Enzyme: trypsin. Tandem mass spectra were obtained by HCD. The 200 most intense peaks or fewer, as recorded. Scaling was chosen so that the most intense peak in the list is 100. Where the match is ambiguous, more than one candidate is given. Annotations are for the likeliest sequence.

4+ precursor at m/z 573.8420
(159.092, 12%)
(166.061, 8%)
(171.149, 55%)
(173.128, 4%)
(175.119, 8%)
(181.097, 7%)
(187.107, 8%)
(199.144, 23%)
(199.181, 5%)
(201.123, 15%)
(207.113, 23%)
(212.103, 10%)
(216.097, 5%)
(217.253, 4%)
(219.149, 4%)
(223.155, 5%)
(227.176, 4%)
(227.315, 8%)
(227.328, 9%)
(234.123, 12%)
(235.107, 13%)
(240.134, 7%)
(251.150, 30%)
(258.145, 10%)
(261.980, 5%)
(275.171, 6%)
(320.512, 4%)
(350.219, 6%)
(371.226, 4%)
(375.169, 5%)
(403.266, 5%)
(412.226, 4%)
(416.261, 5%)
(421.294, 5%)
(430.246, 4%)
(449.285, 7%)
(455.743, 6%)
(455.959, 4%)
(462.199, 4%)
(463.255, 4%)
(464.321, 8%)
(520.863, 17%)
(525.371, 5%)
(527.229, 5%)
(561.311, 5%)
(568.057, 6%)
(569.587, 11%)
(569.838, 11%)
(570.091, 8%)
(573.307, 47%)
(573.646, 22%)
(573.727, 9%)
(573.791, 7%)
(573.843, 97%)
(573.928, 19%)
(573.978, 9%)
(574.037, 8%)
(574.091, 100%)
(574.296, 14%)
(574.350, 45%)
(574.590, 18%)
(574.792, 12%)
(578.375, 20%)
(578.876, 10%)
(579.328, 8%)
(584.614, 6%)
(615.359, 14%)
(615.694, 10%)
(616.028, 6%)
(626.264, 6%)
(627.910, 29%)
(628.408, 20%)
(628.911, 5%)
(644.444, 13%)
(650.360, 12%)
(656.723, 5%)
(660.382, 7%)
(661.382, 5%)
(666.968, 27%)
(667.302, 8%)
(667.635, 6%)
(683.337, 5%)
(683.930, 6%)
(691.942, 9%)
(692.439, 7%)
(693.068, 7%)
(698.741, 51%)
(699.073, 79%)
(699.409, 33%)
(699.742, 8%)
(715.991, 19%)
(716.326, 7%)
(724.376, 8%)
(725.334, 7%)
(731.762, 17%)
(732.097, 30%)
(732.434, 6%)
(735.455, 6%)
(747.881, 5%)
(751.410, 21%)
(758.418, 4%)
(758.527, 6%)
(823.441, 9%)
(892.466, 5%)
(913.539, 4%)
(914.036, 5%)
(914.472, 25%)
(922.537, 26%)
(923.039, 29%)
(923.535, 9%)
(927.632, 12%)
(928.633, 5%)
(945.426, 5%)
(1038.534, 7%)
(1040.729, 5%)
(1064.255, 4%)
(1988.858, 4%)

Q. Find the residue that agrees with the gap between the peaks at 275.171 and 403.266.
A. The spacing comes out at 128.095. That corresponds to lysine (K), residue mass 128.095.

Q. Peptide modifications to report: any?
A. None to report.

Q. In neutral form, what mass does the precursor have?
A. M = (m/z − 1.00728) × 4 = 2291.339 Da.

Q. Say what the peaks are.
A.
  275.171 y2 +QK
  403.266 y3 +K
  644.444 y5 +KL
  927.632 y8 +GLI
  464.321 y8++
  520.863 y9++ +I
  578.375 y10++ +D
  627.910 y11++ +V
  691.942 y12++ +Q
  735.455 y13++ +S
  922.537 y16++ +PNY
  615.359 y16+++
  698.741 y18+++ +LH
  731.762 y19+++ +V
  199.144 b2 +VV
  449.285 b4 +LH
  660.382 b6 +PN
  823.441 b7 +Y
  412.226 b7++
  455.743 b8++ +S
  1038.534 b9 +Q
  258.145 y2-NH3
  892.466 b8-H2O
  171.149 a2
  421.294 a4
  569.587 precursor-NH3++++
  573.843 precursor++++
  350.219 int(VLH)
  375.169 int(PNY)
  462.199 int(PNYS)
  569.838 precursor-NH3++++ isotope
  570.091 precursor-NH3++++ 2nd isotope
  578.876 y10++ isotope
  615.694 y16+++ isotope
  616.028 y16+++ 2nd isotope
  628.408 y11++ isotope
  628.911 y11++ 2nd isotope
  661.382 b6 isotope
  692.439 y12++ isotope
  699.073 y18+++ isotope
  699.409 y18+++ 2nd isotope
  699.742 y18+++ 3rd isotope
  732.097 y19+++ isotope
  732.434 y19+++ 2nd isotope
  923.039 y16++ isotope
  923.535 y16++ 2nd isotope
  928.633 y8 isotope

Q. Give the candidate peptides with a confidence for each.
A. VVLHPNYSQVDIGLIKLKQK
Confidence: 99%

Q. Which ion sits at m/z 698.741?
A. It is y18+++ at m/z 698.741: the last 18 residues (LHPNYSQVDIGLIKLKQK), charge 3+.

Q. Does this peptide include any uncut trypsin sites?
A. 2, on the C-terminal side of K16 and K18.